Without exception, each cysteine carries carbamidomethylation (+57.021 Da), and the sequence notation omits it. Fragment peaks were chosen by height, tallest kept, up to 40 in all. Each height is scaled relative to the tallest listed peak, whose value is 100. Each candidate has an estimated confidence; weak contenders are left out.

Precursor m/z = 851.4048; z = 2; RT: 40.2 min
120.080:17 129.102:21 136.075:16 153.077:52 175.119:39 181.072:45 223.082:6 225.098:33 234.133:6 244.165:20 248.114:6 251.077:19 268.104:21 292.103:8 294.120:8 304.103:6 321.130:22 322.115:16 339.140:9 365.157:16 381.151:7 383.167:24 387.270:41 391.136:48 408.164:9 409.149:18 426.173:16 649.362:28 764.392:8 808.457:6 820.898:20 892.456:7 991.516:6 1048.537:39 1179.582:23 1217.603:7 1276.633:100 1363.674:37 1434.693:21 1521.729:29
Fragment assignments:
y1 +R	175.12
y3 +IV	387.27
y5 +FD	649.36
y6 +D	764.39
y7 +Q	892.46
y8 +V	991.52
y9 +G	1048.54
y10 +M	1179.58
y11 +P	1276.63
y12 +S	1363.67
y13 +A	1434.69
y14 +S	1521.73
b1 +(carb)-H	181.07
b2 +S	268.10
b3 +A	339.14
b4 +S	426.17
b3-H2O	321.13
b4-H2O	408.16
a1	153.08
F immonium	120.08
Top hit: (carb)-HSASPMGVQDFDIVR
Est. probability: 99%
Modified residues: carbamylation on the N-terminus
Molecular formula: C72H112N22O24S
Monoisotopic mass: 1700.7941 Da
Precursor error: +0.6 ppm
Source protein: Thromboxane-A synthase (TBXAS1, P24557)
Protein positions: 287-301

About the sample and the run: Species: Homo sapiens. Sample conditions: material: lung tissue; clinical group: lung squamous cell carcinoma tumor; method: label-free LC-MS/MS, Q Exactive, basic reversed-phase fractionation; fraction: bRPLC fraction 03. Enzyme used for proteolysis: trypsin. Peptides were fragmented with HCD.